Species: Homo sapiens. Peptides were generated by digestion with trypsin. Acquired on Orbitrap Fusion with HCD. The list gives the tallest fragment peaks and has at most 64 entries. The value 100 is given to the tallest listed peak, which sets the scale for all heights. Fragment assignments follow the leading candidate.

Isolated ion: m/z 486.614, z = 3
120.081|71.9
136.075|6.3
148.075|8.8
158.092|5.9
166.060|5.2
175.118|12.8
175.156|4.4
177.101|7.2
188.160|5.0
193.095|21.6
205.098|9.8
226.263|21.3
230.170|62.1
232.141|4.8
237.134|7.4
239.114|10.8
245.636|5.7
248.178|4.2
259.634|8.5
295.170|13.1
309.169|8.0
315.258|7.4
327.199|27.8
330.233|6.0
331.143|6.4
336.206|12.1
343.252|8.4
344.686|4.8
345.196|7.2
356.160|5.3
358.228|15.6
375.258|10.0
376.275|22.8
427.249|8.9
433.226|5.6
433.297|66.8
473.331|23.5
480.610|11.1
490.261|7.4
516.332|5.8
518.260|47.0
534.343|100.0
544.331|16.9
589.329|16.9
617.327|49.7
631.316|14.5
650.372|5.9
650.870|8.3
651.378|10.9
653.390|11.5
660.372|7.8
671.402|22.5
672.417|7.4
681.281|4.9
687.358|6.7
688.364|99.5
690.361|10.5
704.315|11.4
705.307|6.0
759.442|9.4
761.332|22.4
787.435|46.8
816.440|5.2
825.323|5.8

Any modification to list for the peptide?
Yes. Modification list: a TMT 6/10/11-plex tag on the N-terminus, carbamidomethylation on C2 and a TMT 6/10/11-plex tag on K9.

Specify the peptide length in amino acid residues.
The peptide is 9 residues long.

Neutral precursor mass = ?
1456.820 Da, which is the difference m/z − 1.00728 multiplied by 3.

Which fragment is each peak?
230.170 → cleaved tag
237.134 → VH internal
239.114 → HT internal
327.199 → y4-H2O++
330.233 → a1
331.143 → C(+57.02)VA internal
336.206 → y4++
358.228 → b1
376.275 → y1
433.297 → y2
480.610 → precursor-H2O+++
490.261 → a2
516.332 → y3-H2O
518.260 → b2
534.343 → y3
589.329 → a3
617.327 → b3
653.390 → y4-H2O
660.372 → a4
671.402 → y4
688.364 → b4
759.442 → a5
787.435 → b5

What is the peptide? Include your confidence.
1) (+229.16)-QC(+57.02)VAVHTGK(+229.16) (0.99)

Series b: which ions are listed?
b1, b2, b3, b4 and b5.

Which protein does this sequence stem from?
Zinc finger protein 561 (ZNF561, Q8N587), residues 242 to 250 (other genes whose proteins hold it: 1).

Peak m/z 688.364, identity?
The peak at m/z 688.364 belongs to b4, i.e. the first 4 residues (QCVA), charge 1+.

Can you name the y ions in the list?
y1, y2, y3 and y4.